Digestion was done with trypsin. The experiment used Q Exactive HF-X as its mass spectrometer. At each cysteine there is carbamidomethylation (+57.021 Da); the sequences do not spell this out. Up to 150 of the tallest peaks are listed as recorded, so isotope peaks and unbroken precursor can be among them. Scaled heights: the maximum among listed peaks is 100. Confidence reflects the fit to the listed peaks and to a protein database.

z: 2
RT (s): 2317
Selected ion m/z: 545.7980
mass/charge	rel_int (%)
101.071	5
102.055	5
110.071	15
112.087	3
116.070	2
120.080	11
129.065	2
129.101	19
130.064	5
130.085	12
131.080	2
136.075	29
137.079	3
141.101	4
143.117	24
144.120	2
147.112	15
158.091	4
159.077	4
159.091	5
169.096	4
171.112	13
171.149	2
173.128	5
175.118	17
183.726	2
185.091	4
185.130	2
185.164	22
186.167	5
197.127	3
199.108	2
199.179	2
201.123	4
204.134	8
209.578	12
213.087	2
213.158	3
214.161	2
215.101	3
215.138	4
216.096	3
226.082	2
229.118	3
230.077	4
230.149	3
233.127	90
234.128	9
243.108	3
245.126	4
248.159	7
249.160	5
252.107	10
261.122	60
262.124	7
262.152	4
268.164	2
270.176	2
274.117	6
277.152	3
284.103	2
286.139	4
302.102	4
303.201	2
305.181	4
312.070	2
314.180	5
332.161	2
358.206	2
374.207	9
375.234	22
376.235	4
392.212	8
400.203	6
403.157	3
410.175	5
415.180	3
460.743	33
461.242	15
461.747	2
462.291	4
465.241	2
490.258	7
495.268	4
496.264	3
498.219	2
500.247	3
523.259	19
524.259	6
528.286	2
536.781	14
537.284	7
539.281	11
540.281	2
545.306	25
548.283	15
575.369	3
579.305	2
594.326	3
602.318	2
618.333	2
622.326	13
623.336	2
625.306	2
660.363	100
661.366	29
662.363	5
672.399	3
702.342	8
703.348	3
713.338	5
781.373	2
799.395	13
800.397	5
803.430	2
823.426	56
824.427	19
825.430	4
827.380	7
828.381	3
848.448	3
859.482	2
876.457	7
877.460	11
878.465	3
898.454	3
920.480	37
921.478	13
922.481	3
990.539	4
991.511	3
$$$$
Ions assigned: 175.118 y1, 262.152 y2, 375.234 y3, 490.258 y4, 660.363 y6, 823.426 y7, 920.480 y8, 460.743 y8²⁺, 991.511 y9, 496.264 y9²⁺, 171.112 b2, 268.164 b3, 158.091 y1-NH3, 245.126 y2-NH3, 358.206 y3-NH3, 898.454 b9-H2O, 143.117 a2, 286.139 int LGD, 332.161 int APY, 374.207 int PYL, 112.087 imm. R-NH3, 136.075 imm. Y, 137.079 imm. Y iso1, 144.120 a2 iso1, 376.235 y3 iso1, 461.242 y8²⁺ iso1, 461.747 y8²⁺ iso2, 661.366 y6 iso1, 824.427 y7 iso1, 825.430 y7 iso2, 921.478 y8 iso1, 922.481 y8 iso2
Candidates, best first:
1. VAPYLGDLSR, probability 99%
Modifications: none | Theoretical neutral mass: 1089.5819 Da | Precursor error: -0.4 ppm | Matched intensity: 41% | Measured neutral mass: 1089.581 Da